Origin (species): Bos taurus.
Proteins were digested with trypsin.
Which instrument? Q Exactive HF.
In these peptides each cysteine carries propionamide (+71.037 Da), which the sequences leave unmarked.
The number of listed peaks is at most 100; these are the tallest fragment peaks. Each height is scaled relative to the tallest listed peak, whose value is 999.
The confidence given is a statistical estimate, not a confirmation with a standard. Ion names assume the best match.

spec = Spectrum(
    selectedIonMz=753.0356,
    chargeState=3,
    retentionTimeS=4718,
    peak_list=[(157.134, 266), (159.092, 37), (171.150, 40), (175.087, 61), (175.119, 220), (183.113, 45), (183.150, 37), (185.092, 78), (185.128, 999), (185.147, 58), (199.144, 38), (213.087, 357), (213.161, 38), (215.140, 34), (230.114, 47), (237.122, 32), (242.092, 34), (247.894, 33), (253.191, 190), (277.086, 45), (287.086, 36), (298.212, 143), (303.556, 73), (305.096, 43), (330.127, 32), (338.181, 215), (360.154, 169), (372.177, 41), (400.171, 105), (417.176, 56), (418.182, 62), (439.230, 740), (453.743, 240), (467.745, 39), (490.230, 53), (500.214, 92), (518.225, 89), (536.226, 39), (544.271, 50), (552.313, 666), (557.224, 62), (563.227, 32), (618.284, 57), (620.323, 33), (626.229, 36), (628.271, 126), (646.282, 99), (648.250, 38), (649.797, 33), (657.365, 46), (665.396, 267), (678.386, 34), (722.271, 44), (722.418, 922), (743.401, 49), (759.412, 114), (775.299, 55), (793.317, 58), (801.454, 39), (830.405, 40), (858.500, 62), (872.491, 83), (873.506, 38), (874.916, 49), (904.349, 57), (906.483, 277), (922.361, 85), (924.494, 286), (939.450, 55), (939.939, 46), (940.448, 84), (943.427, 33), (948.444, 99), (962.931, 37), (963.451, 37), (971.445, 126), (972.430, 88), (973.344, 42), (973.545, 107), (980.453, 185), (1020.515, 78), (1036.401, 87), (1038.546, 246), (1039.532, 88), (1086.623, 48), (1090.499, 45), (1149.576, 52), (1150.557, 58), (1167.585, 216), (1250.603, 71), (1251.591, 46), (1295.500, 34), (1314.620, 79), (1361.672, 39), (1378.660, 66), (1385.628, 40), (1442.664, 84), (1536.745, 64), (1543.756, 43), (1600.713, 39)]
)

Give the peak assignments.
175.119 → y1+ +R
338.181 → y2+ +Y
439.230 → y3+ +T
552.313 → y4+ +I
665.396 → y5+ +L
722.418 → y6+ +G
924.494 → y7+ +W[+15.9949]
1038.546 → y8+ +N
1167.585 → y9+ +E
1314.620 → y10+ +M[+15.9949]
1442.664 → y12+ +GA
980.453 → y17++
185.128 → b2+ +IA
298.212 → b3+ +I
657.365 → b6+ +PDF
906.483 → y7-H2O+
453.743 → y7-H2O++
1020.515 → y8-H2O+
1149.576 → y9-H2O+
1150.557 → y9-NH3+
1536.745 → y14-CH4SO+
948.444 → y17-CH4SO++
971.445 → y17-H2O++
157.134 → a2+
185.092 → int(PD-CO)
213.087 → int(PD)
215.140 → int(IT)
230.114 → int(TGA)
277.086 → int(M[+15.9949]E)
360.154 → int(PDF)
417.176 → int(PDFG)
518.225 → int(PDFGT)
159.092 → W immonium

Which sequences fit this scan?
IAIPDFGTGAM[+15.9949]ENW[+15.9949]GLITYR, probable

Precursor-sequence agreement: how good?
Against the calculated m/z of 753.0368, the error is -1.6 ppm.

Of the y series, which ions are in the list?
y1, y2, y3, y4, y5, y6, y7, y8, y9, y10, y12 and y17.

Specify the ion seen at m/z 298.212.
The peak at m/z 298.212 is the ion b3+, which here means the first 3 residues (IAI), charge 1+.